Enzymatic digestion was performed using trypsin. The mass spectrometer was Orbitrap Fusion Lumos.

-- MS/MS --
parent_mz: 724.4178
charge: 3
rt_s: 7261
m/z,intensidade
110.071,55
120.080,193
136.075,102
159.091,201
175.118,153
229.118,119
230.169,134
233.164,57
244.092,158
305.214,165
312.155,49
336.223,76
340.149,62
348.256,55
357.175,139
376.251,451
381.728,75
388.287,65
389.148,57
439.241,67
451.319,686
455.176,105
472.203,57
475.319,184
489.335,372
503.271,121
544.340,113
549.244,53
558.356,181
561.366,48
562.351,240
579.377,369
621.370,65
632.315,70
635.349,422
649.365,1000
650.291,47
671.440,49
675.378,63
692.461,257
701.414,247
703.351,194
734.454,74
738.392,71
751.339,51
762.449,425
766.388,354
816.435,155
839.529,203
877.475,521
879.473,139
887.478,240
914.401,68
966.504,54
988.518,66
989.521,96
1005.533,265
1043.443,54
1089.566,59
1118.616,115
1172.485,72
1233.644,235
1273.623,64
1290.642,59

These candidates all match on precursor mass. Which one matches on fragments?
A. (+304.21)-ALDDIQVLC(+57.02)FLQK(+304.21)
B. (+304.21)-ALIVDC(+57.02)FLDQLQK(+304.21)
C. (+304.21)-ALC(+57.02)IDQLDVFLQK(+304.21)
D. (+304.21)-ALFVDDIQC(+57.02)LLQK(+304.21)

(+304.21)-ALC(+57.02)IDQLDVFLQK(+304.21), listed as C.

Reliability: 0.99
Fragment ions: 649.37 (b3); 451.32 (y1); 877.48 (b5); 376.25 (b1); 762.45 (b4); 489.34 (b2); 579.38 (y2); 1005.53 (b6); 692.46 (y3); 562.35 (y2-17); 1233.64 (b8); 839.53 (y4); 120.08 (imm(F)); 305.21 (whole tag); 244.09 (internal DQ); 357.18 (internal IDQ); 229.12 (internal ID); 1118.62 (b7); 734.45 (a4); 621.37 (a3); 389.15 (internal C(+57.02)ID); 472.20 (internal DQLD); 348.26 (a1); 561.37 (y2-18)
Further peaks fit a co-eluting peptide: (+304.21)-AVC(+57.02)MLSNTTAIAEAWAR [z=3] - 175.12 (y1); 475.32 (b2); 503.27 (y4); 632.32 (y5); 635.35 (b3); 703.35 (y6); 766.39 (b4); 816.44 (y7); 879.47 (b5); 966.50 (b6); 988.52 (y9); 1089.57 (y10); 1290.64 (y12)